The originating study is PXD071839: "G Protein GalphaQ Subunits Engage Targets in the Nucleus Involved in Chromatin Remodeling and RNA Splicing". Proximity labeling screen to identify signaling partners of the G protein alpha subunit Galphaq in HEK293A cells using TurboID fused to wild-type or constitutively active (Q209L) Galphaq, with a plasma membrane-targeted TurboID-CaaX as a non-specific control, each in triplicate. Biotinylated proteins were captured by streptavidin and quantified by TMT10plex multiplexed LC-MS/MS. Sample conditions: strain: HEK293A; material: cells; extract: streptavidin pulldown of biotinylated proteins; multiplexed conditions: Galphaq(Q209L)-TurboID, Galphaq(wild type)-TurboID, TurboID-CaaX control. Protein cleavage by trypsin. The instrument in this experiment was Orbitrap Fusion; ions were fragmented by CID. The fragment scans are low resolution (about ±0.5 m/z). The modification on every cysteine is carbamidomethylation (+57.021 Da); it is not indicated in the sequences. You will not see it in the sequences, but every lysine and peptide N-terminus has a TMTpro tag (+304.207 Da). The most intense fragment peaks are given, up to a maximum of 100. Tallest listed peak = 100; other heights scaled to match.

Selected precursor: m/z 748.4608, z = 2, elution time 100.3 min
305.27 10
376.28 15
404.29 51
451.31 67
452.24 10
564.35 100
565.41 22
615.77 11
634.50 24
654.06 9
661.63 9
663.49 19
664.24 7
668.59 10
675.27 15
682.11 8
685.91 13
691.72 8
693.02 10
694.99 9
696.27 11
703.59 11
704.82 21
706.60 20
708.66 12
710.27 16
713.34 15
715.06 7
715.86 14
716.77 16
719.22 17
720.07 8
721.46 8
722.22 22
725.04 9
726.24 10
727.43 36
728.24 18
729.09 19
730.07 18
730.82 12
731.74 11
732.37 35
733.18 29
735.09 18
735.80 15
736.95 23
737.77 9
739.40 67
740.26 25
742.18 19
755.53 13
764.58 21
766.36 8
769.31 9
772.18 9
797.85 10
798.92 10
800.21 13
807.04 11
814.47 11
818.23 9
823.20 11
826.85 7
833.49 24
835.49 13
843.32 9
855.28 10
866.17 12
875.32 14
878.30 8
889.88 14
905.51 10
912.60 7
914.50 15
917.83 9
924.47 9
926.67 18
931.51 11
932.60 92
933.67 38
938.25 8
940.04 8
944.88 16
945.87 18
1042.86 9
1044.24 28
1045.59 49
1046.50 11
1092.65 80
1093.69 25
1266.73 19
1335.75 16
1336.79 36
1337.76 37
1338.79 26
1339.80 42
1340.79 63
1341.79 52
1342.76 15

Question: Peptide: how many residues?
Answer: It contains 8 residues.

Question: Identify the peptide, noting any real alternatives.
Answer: VCPATVIK
Posterior probability: 99%

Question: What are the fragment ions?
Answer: 451.31 y_1, 663.49 y_3, 764.58 y_4, 835.49 y_5, 932.60 y_6, 1092.65 y_7, 404.29 b_1, 732.37 b_4, 833.49 b_5, 1045.59 b_7, 914.50 b_6-H2O, 376.28 a_1, 564.35 b_2 or y_2, 739.40 parent-H2O^2, 452.24 y_1 M+1, 933.67 y_6 M+1, 1046.50 b_7 M+1, 1093.69 y_7 M+1

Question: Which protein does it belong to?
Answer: Kinesin-like protein KIF18B (KIF18B, Q86Y91), residues 689 to 696.